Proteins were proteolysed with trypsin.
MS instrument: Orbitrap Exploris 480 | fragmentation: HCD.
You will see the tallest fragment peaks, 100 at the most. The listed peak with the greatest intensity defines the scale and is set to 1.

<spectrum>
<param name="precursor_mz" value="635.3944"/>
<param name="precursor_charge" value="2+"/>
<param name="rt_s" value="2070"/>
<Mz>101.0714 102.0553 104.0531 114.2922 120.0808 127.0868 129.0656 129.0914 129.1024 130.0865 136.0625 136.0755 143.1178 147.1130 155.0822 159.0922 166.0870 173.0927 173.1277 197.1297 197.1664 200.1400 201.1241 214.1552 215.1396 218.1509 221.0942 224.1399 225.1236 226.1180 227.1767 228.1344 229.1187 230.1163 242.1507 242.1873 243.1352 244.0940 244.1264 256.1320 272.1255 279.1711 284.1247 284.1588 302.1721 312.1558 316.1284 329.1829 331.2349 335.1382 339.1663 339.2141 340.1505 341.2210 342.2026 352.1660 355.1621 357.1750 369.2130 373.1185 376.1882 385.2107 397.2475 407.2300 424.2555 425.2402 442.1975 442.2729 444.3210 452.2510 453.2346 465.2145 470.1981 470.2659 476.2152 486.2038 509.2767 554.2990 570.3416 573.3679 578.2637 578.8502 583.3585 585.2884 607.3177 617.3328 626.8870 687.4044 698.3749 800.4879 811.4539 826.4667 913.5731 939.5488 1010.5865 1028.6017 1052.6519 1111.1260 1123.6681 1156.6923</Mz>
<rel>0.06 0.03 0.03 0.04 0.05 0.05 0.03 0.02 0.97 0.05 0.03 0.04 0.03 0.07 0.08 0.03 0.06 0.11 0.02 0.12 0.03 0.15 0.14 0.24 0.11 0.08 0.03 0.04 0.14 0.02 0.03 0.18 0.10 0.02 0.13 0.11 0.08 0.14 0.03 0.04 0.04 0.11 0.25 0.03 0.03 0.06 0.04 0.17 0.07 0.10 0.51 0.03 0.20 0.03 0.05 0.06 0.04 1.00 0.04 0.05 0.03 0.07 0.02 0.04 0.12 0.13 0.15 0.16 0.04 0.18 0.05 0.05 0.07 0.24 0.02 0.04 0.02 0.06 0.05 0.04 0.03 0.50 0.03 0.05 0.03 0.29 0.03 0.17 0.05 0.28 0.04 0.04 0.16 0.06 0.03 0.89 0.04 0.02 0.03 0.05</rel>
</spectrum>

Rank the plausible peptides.
IKDILNELLAK 0.99

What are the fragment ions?
102.06 imm(E) | 129.10 y1-H2O | 130.09 y1-NH3 | 147.11 y1 | 200.14 y2-H2O | 201.12 y2-NH3 | 218.15 y2 | 242.19 b2 | 331.23 y3 | 339.17 int(LNE-H2O) | 341.22 int(ILN) | 342.20 int(DIL) | 357.18 int(LNE) | 444.32 y4 | 570.34 y10-NH3^2 | 573.37 y5 | 578.85 y10^2 | 626.89 precursor-NH3^2 | 687.40 y6 | 800.49 y7 | 826.47 b7 | 913.57 y8 | 939.55 b8 | 1010.59 y9-H2O | 1028.60 y9 | 1052.65 b9 | 1123.67 b10 | 1156.69 y10

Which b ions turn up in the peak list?
b2, b7, b8, b9 and b10.

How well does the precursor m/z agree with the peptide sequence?
The m/z calculates to 635.3925, so the error is +3.0 ppm.

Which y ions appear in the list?
y1, y2, y3, y4, y5, y6, y7, y8, y9 and y10.

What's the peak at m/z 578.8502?
Peak m/z 578.8502 -> y10^2: the last 10 residues (KDILNELLAK), charge 2+.